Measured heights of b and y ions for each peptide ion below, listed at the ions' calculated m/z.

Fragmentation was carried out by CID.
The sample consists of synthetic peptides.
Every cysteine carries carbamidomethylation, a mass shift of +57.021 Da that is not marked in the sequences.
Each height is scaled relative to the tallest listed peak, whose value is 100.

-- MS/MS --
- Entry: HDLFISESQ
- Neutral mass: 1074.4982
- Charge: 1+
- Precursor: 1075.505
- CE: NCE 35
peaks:
m/z:363.151, height:1, label:y(3)
m/z:366.177, height:9, label:b(3)
m/z:450.183, height:5, label:y(4)
m/z:513.246, height:39, label:b(4)
m/z:563.267, height:4, label:y(5)
m/z:626.330, height:89, label:b(5)
m/z:710.336, height:13, label:y(6)
m/z:713.362, height:22, label:b(6)
m/z:823.420, height:15, label:y(7)
m/z:842.404, height:84, label:b(7)
m/z:929.436, height:100, label:b(8)
m/z:938.447, height:2, label:y(8)

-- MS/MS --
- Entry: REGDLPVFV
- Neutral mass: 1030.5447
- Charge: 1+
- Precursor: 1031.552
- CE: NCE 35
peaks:
m/z:343.172, height:3, label:b(3)
m/z:458.199, height:100, label:b(4)
m/z:461.276, height:3, label:y(4)
m/z:571.283, height:14, label:b(5)
m/z:574.360, height:1, label:y(5)
m/z:767.405, height:3, label:b(7)
m/z:875.451, height:2, label:y(8)
m/z:914.473, height:67, label:b(8)

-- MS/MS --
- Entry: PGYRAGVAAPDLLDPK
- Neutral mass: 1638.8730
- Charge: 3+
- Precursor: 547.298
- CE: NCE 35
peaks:
m/z:244.166, height:28, label:y(2)
m/z:301.656, height:1, label:b(6)++
m/z:351.190, height:9, label:b(7)++
m/z:359.193, height:4, label:y(3)
m/z:386.709, height:16, label:b(8)++
m/z:399.224, height:18, label:y(7)++
m/z:422.227, height:27, label:b(9)++
m/z:434.742, height:6, label:y(8)++
m/z:470.754, height:3, label:b(10)++
m/z:472.277, height:6, label:y(4)
m/z:474.246, height:3, label:b(4)
m/z:519.795, height:17, label:y(10)++
m/z:528.267, height:24, label:b(11)++
m/z:584.809, height:4, label:b(12)++
m/z:585.361, height:5, label:y(5)
m/z:602.305, height:3, label:b(6)
m/z:641.351, height:10, label:b(13)++
m/z:661.875, height:2, label:y(13)++
m/z:698.865, height:100, label:b(14)++
m/z:700.388, height:32, label:y(6)
m/z:701.373, height:8, label:b(7)
m/z:743.407, height:4, label:y(14)++
m/z:747.391, height:4, label:b(15)++
m/z:771.917, height:5, label:y(15)++
m/z:772.410, height:13, label:b(8)
m/z:797.440, height:31, label:y(7)
m/z:843.447, height:29, label:b(9)
m/z:868.477, height:5, label:y(8)
m/z:939.515, height:2, label:y(9)

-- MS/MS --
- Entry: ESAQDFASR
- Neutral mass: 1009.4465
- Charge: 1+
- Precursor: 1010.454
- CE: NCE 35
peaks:
m/z:333.188, height:3, label:y(3)
m/z:480.257, height:100, label:y(4)
m/z:531.205, height:3, label:b(5)
m/z:595.283, height:5, label:y(5)
m/z:723.342, height:2, label:y(6)
m/z:749.310, height:2, label:b(7)
m/z:794.379, height:5, label:y(7)
m/z:836.342, height:1, label:b(8)
m/z:881.411, height:49, label:y(8)

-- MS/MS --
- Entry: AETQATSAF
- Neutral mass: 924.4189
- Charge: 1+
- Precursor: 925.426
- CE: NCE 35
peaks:
m/z:302.135, height:3, label:b(3)
m/z:430.193, height:4, label:b(4)
m/z:496.240, height:4, label:y(5)
m/z:501.230, height:15, label:b(5)
m/z:602.278, height:18, label:b(6)
m/z:624.299, height:3, label:y(6)
m/z:689.310, height:30, label:b(7)
m/z:725.346, height:27, label:y(7)
m/z:760.347, height:100, label:b(8)

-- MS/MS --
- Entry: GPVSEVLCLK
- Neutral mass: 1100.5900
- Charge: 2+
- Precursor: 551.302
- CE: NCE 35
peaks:
m/z:254.150, height:15, label:b(3)
m/z:260.197, height:5, label:y(2)
m/z:341.182, height:7, label:b(4)
m/z:420.228, height:47, label:y(3)
m/z:470.225, height:13, label:b(5)
m/z:474.265, height:5, label:y(8)++
m/z:522.792, height:9, label:y(9)++
m/z:533.312, height:47, label:y(4)
m/z:569.293, height:14, label:b(6)
m/z:632.380, height:41, label:y(5)
m/z:682.377, height:27, label:b(7)
m/z:761.423, height:30, label:y(6)
m/z:842.408, height:6, label:b(8)
m/z:848.455, height:100, label:y(7)
m/z:947.523, height:16, label:y(8)
m/z:955.492, height:12, label:b(9)

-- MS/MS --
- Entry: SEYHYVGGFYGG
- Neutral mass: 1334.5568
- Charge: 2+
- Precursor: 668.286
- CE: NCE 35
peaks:
m/z:296.124, height:28, label:y(3)
m/z:380.145, height:1, label:b(3)
m/z:443.193, height:7, label:y(4)
m/z:478.717, height:1, label:y(9)++
m/z:500.214, height:5, label:y(5)
m/z:517.204, height:5, label:b(4)
m/z:520.727, height:16, label:b(9)++
m/z:557.235, height:28, label:y(6)
m/z:560.248, height:3, label:y(10)++
m/z:602.259, height:61, label:b(10)++
m/z:624.770, height:3, label:y(11)++
m/z:630.770, height:54, label:b(11)++
m/z:656.304, height:5, label:y(7)
m/z:680.267, height:8, label:b(5)
m/z:779.336, height:51, label:b(6)
m/z:819.367, height:4, label:y(8)
m/z:836.357, height:15, label:b(7)
m/z:893.379, height:15, label:b(8)
m/z:956.426, height:3, label:y(9)
m/z:1040.447, height:100, label:b(9)
m/z:1119.489, height:7, label:y(10)
m/z:1203.510, height:14, label:b(10)